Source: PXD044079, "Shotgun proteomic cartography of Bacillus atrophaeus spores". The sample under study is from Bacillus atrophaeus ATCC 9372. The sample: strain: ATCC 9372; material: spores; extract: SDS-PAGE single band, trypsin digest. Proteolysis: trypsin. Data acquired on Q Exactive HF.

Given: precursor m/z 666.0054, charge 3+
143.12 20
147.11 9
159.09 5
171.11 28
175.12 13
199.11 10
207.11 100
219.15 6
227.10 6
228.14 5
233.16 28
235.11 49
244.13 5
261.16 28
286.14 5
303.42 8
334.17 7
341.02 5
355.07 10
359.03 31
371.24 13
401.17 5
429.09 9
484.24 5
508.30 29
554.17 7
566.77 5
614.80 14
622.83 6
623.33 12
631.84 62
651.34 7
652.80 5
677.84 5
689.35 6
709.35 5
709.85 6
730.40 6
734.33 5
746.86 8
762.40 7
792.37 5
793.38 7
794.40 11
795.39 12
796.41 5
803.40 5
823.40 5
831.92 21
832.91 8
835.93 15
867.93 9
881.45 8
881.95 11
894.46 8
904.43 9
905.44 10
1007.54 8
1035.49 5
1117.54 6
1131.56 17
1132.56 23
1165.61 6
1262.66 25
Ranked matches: {"SFVGIDDPGTLDKYNINK": "high, 99%"}
Calculated monoisotopic mass: 1994.9949 Da | Precursor error: -0.3 ppm | Explained intensity: 57% | Bond coverage: 12 of 17 | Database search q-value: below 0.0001 | Protein match: IolR (BATR1942_17895, A0ABM5M347) | Location: 149-166 | Organism: Bacillus atrophaeus | Observed mass: 1994.994 Da | Order taken from the database: S1-F2, G9-T10, D12-K13, Y14-I16
Assignments: 147.11 is y1; 261.16 is y2; 651.34 is y5; 894.46 is y7; 1007.54 is y8; 1165.61 is y10; 1262.66 is y11; 631.84 is y11++; 689.35 is y12++; 746.86 is y13++; 803.40 is y14++; 831.92 is y15++; 881.45 is y16++; 235.11 is b2; 334.17 is b3; 734.33 is b7; 244.13 is y2-NH3; 762.40 is y6-NH3; 622.83 is y11-H2O++; 623.33 is y11-NH3++; 794.40 is y14-H2O++; 823.40 is y15-NH3++; 207.11 is a2; 143.12 is int(GI-CO); 171.11 is int(GI); 228.14 is int(NI); 286.14 is int(GID); 401.17 is int(GIDD); 881.95 is y16++ 13C